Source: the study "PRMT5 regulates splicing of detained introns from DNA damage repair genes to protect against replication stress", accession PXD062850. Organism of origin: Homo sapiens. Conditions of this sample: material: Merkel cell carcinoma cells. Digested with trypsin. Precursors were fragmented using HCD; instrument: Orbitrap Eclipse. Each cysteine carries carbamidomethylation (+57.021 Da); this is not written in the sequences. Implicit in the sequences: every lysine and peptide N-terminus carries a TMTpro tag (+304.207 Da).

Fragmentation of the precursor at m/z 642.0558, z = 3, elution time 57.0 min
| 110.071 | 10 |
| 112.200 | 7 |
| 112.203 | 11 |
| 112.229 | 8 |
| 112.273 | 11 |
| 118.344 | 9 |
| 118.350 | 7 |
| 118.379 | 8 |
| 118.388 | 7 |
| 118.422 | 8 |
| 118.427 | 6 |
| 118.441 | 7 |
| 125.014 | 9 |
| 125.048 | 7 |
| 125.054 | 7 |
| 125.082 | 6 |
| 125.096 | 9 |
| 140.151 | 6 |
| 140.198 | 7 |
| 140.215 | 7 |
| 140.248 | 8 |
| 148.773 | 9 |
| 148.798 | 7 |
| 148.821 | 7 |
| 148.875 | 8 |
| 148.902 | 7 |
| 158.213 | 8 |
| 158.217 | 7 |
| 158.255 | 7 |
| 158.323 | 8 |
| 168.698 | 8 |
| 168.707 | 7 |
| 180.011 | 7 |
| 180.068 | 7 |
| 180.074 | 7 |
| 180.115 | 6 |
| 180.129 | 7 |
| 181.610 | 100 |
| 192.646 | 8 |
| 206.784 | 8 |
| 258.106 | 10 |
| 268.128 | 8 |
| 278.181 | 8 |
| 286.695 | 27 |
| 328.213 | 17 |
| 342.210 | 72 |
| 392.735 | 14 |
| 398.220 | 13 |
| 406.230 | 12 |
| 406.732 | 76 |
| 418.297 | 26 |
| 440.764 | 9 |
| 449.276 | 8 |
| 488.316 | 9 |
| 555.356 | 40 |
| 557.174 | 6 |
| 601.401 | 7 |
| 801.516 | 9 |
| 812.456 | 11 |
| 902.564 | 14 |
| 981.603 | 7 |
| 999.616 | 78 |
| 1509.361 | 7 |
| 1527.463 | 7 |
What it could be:
1) LHQEIPTSLLILSR, near certain
Chemical formula: C81[13C]7H151N21[15N]2O24 | Monoisotopic mass: 1923.1478 Da | Explained intensity: 44% | Protein's organism: Homo sapiens | Neutral mass: 1923.146 Da | Stretches of unproven order: S8-L9, I11-R14
Fragment annotation:
imm H 110.071
int(QE) 258.106
b2 2+ 278.181
b3 2+ 342.210
b4-NH3 2+ 398.220
b4 2+ 406.732
b1 418.297
y4 488.316
b2 555.356
y5 601.401
y7 801.516
b4 812.456
y8 902.564
y9-H2O 981.603
y9 999.616